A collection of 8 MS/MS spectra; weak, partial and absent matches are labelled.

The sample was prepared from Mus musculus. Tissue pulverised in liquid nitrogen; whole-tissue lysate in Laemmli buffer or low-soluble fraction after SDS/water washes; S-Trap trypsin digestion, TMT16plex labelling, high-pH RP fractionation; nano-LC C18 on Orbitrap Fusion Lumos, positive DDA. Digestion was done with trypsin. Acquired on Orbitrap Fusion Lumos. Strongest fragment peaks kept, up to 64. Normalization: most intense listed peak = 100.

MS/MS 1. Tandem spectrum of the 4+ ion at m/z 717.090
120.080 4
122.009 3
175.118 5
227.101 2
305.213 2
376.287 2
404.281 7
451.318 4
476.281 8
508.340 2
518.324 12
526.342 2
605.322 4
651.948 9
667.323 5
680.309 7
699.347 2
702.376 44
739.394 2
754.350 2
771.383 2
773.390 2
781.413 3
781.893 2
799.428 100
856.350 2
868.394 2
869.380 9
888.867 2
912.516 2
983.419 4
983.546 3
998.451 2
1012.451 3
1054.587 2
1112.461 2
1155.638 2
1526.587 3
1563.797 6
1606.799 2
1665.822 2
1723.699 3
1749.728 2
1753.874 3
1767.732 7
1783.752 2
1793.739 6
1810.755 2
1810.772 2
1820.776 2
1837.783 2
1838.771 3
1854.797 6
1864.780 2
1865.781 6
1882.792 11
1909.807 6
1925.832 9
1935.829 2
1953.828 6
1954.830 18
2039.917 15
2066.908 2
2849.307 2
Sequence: unknown

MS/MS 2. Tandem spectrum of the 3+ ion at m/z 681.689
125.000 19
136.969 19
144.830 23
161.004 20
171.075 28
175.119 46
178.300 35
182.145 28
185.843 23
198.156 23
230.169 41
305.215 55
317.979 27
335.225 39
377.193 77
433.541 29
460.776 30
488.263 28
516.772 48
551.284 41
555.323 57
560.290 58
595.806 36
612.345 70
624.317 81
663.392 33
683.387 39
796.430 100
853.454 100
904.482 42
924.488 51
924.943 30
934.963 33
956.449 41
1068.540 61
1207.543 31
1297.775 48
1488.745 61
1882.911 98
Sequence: (+304.21)-RGSP(+15.99)GEAGSAGP(+15.99)AGPP(+15.99)GLR (70%)
Assigned peaks:
125.000 19 none
136.969 19 none
144.830 23 none
161.004 20 none
171.075 28 int(P(+15.99)G)
175.119 46 y1
178.300 35 none
182.145 28 none
185.843 23 none
198.156 23 none
230.169 41 none
305.215 55 intact tag
317.979 27 none
335.225 39 none
377.193 77 none
433.541 29 none
460.776 30 none
488.263 28 b7^2
516.772 48 b8^2
551.284 41 b9-18^2
555.323 57 y5
560.290 58 b9^2
595.806 36 b10^2
612.345 70 y6
624.317 81 b11^2
663.392 33 none
683.387 39 y7
796.430 100 y8
853.454 100 y9
904.482 42 b6
924.488 51 y10
924.943 30 none
934.963 33 none
956.449 41 none
1068.540 61 y12
1207.543 31 none
1297.775 48 none
1488.745 61 b14
1882.911 98 none

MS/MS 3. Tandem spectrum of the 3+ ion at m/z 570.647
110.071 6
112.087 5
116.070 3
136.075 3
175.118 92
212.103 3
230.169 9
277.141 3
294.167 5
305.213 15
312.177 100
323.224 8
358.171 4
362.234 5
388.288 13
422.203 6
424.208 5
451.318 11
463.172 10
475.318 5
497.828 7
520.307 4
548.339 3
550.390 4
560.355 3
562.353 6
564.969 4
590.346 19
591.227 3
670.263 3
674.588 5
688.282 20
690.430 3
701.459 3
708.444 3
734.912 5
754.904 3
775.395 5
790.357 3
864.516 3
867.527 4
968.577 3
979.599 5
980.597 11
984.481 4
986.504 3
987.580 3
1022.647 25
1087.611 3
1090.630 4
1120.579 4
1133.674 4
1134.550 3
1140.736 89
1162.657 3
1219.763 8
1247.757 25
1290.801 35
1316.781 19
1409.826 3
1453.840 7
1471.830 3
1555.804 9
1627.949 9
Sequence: [+304.2071]-GIDK[+304.2071]PQC[+47.9847]HR (40%)
Assigned peaks:
110.071 6 imm. H
112.087 5 imm. R-17
116.070 3 none
136.075 3 none
175.118 92 y1
212.103 3 none
230.169 9 none
277.141 3 none
294.167 5 y2-18
305.213 15 intact tag
312.177 100 y2
323.224 8 none
358.171 4 none
362.234 5 b1
388.288 13 none
422.203 6 none
424.208 5 none
451.318 11 none
463.172 10 y3
475.318 5 b2
497.828 7 none
520.307 4 none
548.339 3 int(DK[+304.2071])
550.390 4 none
560.355 3 b5^2
562.353 6 a3
564.969 4 prec-17^3
590.346 19 b3
591.227 3 y4
670.263 3 none
674.588 5 none
688.282 20 y5
690.430 3 none
701.459 3 none
708.444 3 none
734.912 5 none
754.904 3 none
775.395 5 none
790.357 3 none
864.516 3 none
867.527 4 none
968.577 3 none
979.599 5 none
980.597 11 none
984.481 4 none
986.504 3 none
987.580 3 none
1022.647 25 b4
1087.611 3 none
1090.630 4 none
1120.579 4 y6
1133.674 4 none
1134.550 3 none
1140.736 89 none
1162.657 3 none
1219.763 8 a6
1247.757 25 b6
1290.801 35 none
1316.781 19 none
1409.826 3 none
1453.840 7 none
1471.830 3 none
1555.804 9 none
1627.949 9 none

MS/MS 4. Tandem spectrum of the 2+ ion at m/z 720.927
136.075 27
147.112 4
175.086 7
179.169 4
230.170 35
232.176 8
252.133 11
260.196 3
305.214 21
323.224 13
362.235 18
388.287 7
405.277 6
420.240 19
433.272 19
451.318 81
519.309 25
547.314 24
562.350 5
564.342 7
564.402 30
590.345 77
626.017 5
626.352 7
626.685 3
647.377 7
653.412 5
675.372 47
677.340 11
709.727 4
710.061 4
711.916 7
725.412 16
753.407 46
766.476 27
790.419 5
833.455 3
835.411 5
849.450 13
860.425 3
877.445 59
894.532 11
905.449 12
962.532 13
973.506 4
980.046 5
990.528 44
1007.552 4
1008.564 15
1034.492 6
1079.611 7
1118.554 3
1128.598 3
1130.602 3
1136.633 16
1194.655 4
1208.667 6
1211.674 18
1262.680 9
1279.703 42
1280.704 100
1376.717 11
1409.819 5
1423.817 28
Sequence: (+304.21)-GANQW(+15.99)IK(+304.21) (90%)
Elemental formula: C53[13C]14H107N13[15N]4O17; Bonds covered: 6 of 6; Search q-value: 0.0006
Assigned peaks:
136.075 27 none
147.112 4 none
175.086 7 none
179.169 4 none
230.170 35 none
232.176 8 none
252.133 11 none
260.196 3 none
305.214 21 intact tag
323.224 13 none
362.235 18 b1
388.287 7 none
405.277 6 a2
420.240 19 none
433.272 19 b2
451.318 81 y1
519.309 25 none
547.314 24 b3
562.350 5 none
564.342 7 none
564.402 30 y2
590.345 77 none
626.017 5 none
626.352 7 none
626.685 3 none
647.377 7 a4
653.412 5 none
675.372 47 b4
677.340 11 none
709.727 4 none
710.061 4 none
711.916 7 prec-18^2
725.412 16 none
753.407 46 none
766.476 27 y3
790.419 5 none
833.455 3 none
835.411 5 none
849.450 13 a5
860.425 3 b5-17
877.445 59 b5
894.532 11 y4
905.449 12 none
962.532 13 a6
973.506 4 b6-17
980.046 5 none
990.528 44 b6
1007.552 4 none
1008.564 15 none
1034.492 6 none
1079.611 7 y6
1118.554 3 none
1128.598 3 none
1130.602 3 none
1136.633 16 none
1194.655 4 none
1208.667 6 none
1211.674 18 none
1262.680 9 none
1279.703 42 none
1280.704 100 none
1376.717 11 none
1409.819 5 none
1423.817 28 none

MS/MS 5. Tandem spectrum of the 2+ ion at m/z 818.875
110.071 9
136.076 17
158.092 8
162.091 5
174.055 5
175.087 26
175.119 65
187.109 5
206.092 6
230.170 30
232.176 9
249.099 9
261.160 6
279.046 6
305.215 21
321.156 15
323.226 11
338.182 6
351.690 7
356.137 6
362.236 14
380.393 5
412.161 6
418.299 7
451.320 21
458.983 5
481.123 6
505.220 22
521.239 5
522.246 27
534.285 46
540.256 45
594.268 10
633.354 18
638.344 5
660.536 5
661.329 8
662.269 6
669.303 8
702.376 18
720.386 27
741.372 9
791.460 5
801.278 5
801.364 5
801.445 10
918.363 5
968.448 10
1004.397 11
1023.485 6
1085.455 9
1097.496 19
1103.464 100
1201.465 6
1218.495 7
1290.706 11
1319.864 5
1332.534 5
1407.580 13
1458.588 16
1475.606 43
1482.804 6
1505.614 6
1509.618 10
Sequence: [+304.2071]-GGDVSVC[+45.9877]EW[+15.9949]YR (40%)
Assigned peaks:
110.071 9 none
136.076 17 imm. Y
158.092 8 y1-17
162.091 5 none
174.055 5 none
175.087 26 none
175.119 65 y1
187.109 5 int(VS)
206.092 6 none
230.170 30 none
232.176 9 none
249.099 9 none
261.160 6 none
279.046 6 int(C[+45.9877]E)
305.215 21 intact tag
321.156 15 y2-17
323.226 11 none
338.182 6 y2
351.690 7 none
356.137 6 none
362.236 14 b1
380.393 5 none
412.161 6 none
418.299 7 none
451.320 21 none
458.983 5 none
481.123 6 int(C[+45.9877]EW[+15.9949])
505.220 22 none
521.239 5 none
522.246 27 y3-18
534.285 46 b3
540.256 45 y3
594.268 10 none
633.354 18 b4
638.344 5 none
660.536 5 none
661.329 8 none
662.269 6 none
669.303 8 y4
702.376 18 b5-18
720.386 27 b5
741.372 9 none
791.460 5 none
801.278 5 y5-17
801.364 5 none
801.445 10 b6-18
918.363 5 none
968.448 10 b7
1004.397 11 y7
1023.485 6 none
1085.455 9 y8-18
1097.496 19 b8
1103.464 100 y8
1201.465 6 y9-17
1218.495 7 y9
1290.706 11 none
1319.864 5 none
1332.534 5 none
1407.580 13 none
1458.588 16 none
1475.606 43 none
1482.804 6 none
1505.614 6 none
1509.618 10 none

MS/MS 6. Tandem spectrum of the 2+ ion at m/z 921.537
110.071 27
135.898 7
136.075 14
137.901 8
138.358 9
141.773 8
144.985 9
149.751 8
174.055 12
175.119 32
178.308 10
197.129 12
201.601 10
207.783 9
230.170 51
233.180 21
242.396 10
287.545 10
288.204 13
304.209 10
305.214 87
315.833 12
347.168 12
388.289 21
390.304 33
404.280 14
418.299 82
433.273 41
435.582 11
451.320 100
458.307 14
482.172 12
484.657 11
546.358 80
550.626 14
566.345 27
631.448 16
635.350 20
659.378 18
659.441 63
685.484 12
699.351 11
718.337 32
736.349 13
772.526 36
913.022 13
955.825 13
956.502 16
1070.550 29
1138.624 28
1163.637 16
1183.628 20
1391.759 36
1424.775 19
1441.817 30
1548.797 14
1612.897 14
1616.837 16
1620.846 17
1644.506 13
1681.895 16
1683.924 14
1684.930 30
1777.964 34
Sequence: (+304.21)-IQLINNM(+31.99)LDK(+304.21) (90%)
Elemental formula: C68[13C]14H142N16[15N]4O24S; Bonds covered: 8 of 9; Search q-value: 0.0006
Assigned peaks:
110.071 27 none
135.898 7 none
136.075 14 none
137.901 8 none
138.358 9 none
141.773 8 none
144.985 9 none
149.751 8 none
174.055 12 none
175.119 32 none
178.308 10 none
197.129 12 none
201.601 10 none
207.783 9 none
230.170 51 none
233.180 21 none
242.396 10 none
287.545 10 none
288.204 13 none
304.209 10 none
305.214 87 intact tag
315.833 12 none
347.168 12 none
388.289 21 none
390.304 33 a1
404.280 14 none
418.299 82 b1
433.273 41 none
435.582 11 none
451.320 100 y1
458.307 14 none
482.172 12 none
484.657 11 none
546.358 80 b2
550.626 14 none
566.345 27 y2
631.448 16 a3
635.350 20 none
659.378 18 none
659.441 63 b3
685.484 12 none
699.351 11 none
718.337 32 none
736.349 13 none
772.526 36 b4
913.022 13 prec-17^2
955.825 13 none
956.502 16 y5
1070.550 29 y6
1138.624 28 none
1163.637 16 b7
1183.628 20 y7
1391.759 36 b9
1424.775 19 y9
1441.817 30 none
1548.797 14 none
1612.897 14 none
1616.837 16 none
1620.846 17 none
1644.506 13 none
1681.895 16 none
1683.924 14 none
1684.930 30 none
1777.964 34 none

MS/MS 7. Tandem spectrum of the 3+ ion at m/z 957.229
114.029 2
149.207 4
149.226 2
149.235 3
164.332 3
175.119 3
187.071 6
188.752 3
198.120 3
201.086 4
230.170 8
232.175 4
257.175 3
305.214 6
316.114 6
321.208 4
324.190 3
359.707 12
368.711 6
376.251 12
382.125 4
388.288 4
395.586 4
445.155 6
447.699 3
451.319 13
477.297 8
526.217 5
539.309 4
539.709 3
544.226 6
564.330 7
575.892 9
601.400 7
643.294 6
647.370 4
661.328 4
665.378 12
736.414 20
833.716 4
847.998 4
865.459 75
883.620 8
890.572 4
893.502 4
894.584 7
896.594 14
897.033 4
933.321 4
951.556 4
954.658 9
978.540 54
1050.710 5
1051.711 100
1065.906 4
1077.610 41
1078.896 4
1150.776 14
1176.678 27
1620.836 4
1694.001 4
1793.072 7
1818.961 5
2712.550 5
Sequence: (+304.21)-ATSTAELVVQ(+0.98)GEEVVPAK(+304.21)K(+304.21) (95%)
Elemental formula: C109[13C]21H220N24[15N]6O40; Bonds covered: 15 of 18; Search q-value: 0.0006
Assigned peaks:
114.029 2 none
149.207 4 none
149.226 2 none
149.235 3 none
164.332 3 none
175.119 3 none
187.071 6 int(Q(+0.98)G)
188.752 3 none
198.120 3 none
201.086 4 int(AE)
230.170 8 none
232.175 4 none
257.175 3 none
305.214 6 intact tag
316.114 6 int(Q(+0.98)GE)
321.208 4 none
324.190 3 none
359.707 12 none
368.711 6 none
376.251 12 b1
382.125 4 none
388.288 4 none
395.586 4 none
445.155 6 int(Q(+0.98)GEE)
447.699 3 none
451.319 13 y1
477.297 8 b2
526.217 5 none
539.309 4 none
539.709 3 none
544.226 6 none
564.330 7 b3
575.892 9 y5^2
601.400 7 int(PAK(+304.21))
643.294 6 none
647.370 4 b4-18
661.328 4 none
665.378 12 b4
736.414 20 b5
833.716 4 none
847.998 4 none
865.459 75 b6
883.620 8 y2
890.572 4 none
893.502 4 none
894.584 7 none
896.594 14 none
897.033 4 y11^2
933.321 4 none
951.556 4 prec-17^3
954.658 9 y3
978.540 54 b7
1050.710 5 none
1051.711 100 y4
1065.906 4 none
1077.610 41 b8
1078.896 4 none
1150.776 14 y5
1176.678 27 b9
1620.836 4 b13
1694.001 4 y10
1793.072 7 y11
1818.961 5 b15
2712.550 5 none

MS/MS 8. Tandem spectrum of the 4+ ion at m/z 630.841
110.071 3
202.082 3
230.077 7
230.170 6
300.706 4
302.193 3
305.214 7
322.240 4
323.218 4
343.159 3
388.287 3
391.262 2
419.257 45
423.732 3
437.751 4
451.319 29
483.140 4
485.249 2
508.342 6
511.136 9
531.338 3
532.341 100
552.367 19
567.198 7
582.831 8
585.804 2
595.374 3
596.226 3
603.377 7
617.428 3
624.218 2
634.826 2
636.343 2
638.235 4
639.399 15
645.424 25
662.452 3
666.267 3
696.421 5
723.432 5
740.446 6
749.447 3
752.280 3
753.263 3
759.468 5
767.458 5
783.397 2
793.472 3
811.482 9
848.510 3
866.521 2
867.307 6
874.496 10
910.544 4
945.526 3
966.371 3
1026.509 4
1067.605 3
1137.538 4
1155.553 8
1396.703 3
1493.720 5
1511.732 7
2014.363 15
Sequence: (+304.21)-NLINDAGEIQDVVATSTK(+304.21) plus an aluminium ion in place of three protons (+23.958 Da), site not determined (90%)
Assigned peaks:
110.071 3 none
202.082 3 int(ND-28)
230.077 7 int(ND)
230.170 6 none
300.706 4 none
302.193 3 none
305.214 7 intact tag
322.240 4 none
323.218 4 none
343.159 3 int(IND)
388.287 3 none
391.262 2 a1
419.257 45 b1
423.732 3 none
437.751 4 none
451.319 29 y1
483.140 4 none
485.249 2 none
508.342 6 none
511.136 9 none
531.338 3 none
532.341 100 b2
552.367 19 y2
567.198 7 none
582.831 8 none
585.804 2 none
595.374 3 none
596.226 3 none
603.377 7 none
617.428 3 a3
624.218 2 none
634.826 2 none
636.343 2 none
638.235 4 none
639.399 15 y3
645.424 25 b3
662.452 3 none
666.267 3 none
696.421 5 none
723.432 5 none
740.446 6 y4
749.447 3 none
752.280 3 none
753.263 3 none
759.468 5 b4
767.458 5 none
783.397 2 none
793.472 3 y5-18
811.482 9 y5
848.510 3 none
866.521 2 none
867.307 6 none
874.496 10 b5
910.544 4 y6
945.526 3 b6
966.371 3 none
1026.509 4 none
1067.605 3 none
1137.538 4 b8-18
1155.553 8 b8
1396.703 3 b10
1493.720 5 b11-18
1511.732 7 b11
2014.363 15 none